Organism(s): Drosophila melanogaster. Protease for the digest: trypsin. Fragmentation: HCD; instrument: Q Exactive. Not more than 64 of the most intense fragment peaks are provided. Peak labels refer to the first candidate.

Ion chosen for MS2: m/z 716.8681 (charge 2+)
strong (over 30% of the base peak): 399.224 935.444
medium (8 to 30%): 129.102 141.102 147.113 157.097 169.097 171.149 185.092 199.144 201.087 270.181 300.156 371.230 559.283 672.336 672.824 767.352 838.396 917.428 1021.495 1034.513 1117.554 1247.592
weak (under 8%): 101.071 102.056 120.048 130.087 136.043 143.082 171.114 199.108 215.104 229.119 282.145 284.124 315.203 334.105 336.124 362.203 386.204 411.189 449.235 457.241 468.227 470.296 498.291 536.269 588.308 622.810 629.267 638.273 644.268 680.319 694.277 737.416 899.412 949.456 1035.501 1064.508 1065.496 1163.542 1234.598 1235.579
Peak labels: 147.113 (y1); 362.203 (y4); 449.235 (y5); 536.269 (y6); 680.319 (y8); 767.352 (y9); 838.396 (y10); 935.444 (y11); 468.227 (y11++); 1034.513 (y12); 1163.542 (y13); 1234.598 (y14); 199.144 (b2); 270.181 (b3); 399.224 (b4); 498.291 (b5); 129.102 (y1-H2O); 130.087 (y1-NH3); 411.189 (y10-NH3++); 917.428 (y11-H2O); 171.149 (a2); 371.230 (a4); 470.296 (a5); 141.102 (PA-CO internal); 169.097 (PA internal); 171.114 (VA internal); 201.087 (AE internal); 229.119 (EV internal); 282.145 (VAE-H2O internal); 300.156 (VAE internal); 102.056 (immonium E)
Sequence: VVAEVPASGSSSGSAK (0.99)
Molecular formula: C59H101N17O24
Calculated monoisotopic mass: 1431.7205 Da
Precursor error: +0.8 ppm
Share of listed intensity explained: 68%
Species: Drosophila melanogaster
Stretches of unproven order: G9-S10, G13-A15